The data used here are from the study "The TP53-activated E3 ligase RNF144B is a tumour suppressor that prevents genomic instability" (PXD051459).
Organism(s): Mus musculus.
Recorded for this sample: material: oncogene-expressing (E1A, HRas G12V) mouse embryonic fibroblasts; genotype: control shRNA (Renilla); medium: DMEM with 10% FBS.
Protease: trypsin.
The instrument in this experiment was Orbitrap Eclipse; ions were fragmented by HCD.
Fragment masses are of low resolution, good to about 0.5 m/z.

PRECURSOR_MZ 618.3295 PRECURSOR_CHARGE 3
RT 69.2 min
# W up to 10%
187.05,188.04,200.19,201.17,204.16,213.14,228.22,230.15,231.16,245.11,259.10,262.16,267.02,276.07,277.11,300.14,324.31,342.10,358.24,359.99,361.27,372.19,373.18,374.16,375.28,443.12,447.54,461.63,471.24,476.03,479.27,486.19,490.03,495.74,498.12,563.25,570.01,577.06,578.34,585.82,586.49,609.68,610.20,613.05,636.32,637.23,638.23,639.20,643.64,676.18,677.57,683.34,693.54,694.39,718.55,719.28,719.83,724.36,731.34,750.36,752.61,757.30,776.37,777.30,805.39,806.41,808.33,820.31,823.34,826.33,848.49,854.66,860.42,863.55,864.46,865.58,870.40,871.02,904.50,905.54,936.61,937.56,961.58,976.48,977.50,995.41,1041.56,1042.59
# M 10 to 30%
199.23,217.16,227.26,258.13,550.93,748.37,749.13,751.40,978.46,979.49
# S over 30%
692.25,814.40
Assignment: IIMLPDEHVELSTVEK, confident
PTMs: none | Molecular formula: C82H137N19O27S | Precursor mass error: +0.8 ppm | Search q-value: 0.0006 | Neutral mass: 1851.967 Da | Order not shown by the fragments: P5-D6, E10-L11, S12-T13, E15-K16
Matched peaks: 276.07 is y2+ +EK, 375.28 is y3+ +V, 563.25 is y5+ +ST, 805.39 is y7+ +EL, 904.50 is y8+ +V, 1041.56 is y9+ +H, 692.25 is y12++ +PDE, 748.37 is y13++ +L, 814.40 is y14++ +M, 227.26 is b2+ +II, 471.24 is b4+ +ML, 683.34 is b6+ +PD, 258.13 is y2-H2O+, 199.23 is a2+, 806.41 is y7+ isotope, 905.54 is y8+ isotope